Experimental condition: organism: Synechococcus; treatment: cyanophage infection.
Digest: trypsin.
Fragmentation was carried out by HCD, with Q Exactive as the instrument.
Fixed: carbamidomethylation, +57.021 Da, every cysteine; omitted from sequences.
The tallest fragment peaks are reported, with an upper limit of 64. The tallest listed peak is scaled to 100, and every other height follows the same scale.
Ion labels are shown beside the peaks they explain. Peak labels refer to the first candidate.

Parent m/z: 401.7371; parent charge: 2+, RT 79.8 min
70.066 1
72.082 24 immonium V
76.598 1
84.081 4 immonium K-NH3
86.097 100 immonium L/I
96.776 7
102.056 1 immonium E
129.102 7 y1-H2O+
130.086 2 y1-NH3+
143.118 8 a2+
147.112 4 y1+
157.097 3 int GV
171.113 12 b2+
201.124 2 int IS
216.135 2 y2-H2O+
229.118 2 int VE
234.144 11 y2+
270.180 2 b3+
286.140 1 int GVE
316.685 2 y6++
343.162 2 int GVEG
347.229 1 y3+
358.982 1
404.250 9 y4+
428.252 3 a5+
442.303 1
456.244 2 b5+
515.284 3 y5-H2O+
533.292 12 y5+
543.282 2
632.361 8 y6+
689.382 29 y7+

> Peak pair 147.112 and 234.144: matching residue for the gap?
Subtraction gives 87.032, which matches the residue mass of serine (S) (87.032).

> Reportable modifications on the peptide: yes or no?
None to report.

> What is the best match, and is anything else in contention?
LGVEGISK
Probability: 99%

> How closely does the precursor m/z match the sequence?
The calculated m/z equals 401.7371; accordingly, the error equals 0.0 ppm.

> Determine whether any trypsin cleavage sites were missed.
Count: 0.

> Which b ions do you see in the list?
b2, b3 and b5.

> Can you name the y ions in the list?
y1, y2, y3, y4, y5, y6 and y7.